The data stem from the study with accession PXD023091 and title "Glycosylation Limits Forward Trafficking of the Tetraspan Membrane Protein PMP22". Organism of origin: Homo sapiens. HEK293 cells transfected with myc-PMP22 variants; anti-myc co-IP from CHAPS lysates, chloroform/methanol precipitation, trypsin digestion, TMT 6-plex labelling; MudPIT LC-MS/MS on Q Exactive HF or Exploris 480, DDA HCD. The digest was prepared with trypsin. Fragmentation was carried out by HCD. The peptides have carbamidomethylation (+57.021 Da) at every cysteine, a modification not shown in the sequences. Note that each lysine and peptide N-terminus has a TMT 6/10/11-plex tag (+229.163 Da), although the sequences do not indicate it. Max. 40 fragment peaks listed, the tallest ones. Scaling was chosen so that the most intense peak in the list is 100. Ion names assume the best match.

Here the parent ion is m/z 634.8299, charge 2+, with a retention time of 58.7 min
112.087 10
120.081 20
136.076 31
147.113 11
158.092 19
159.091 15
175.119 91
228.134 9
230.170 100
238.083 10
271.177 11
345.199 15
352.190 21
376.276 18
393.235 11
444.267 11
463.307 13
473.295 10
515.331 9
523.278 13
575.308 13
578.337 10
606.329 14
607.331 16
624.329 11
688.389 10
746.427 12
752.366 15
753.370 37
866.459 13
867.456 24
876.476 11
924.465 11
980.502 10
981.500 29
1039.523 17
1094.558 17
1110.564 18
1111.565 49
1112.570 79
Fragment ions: y1+ +R (175.119) | y7+ (924.465) | b1+ +D (345.199) | b2+ +V (444.267) | b3+ +M (575.308) | b4+ +L (688.389) | y1-NH3+ (158.092) | imm(R-NH3) (112.087) | imm(Y) (136.076) | intact tag (230.170)
Leading candidate: DVMLENYR
How sure: 0.99
PTMs: only the fixed ones; Calculated monoisotopic mass: 1267.6434 Da; Precursor error: +1.5 ppm; Cleavages seen: 5 of 7; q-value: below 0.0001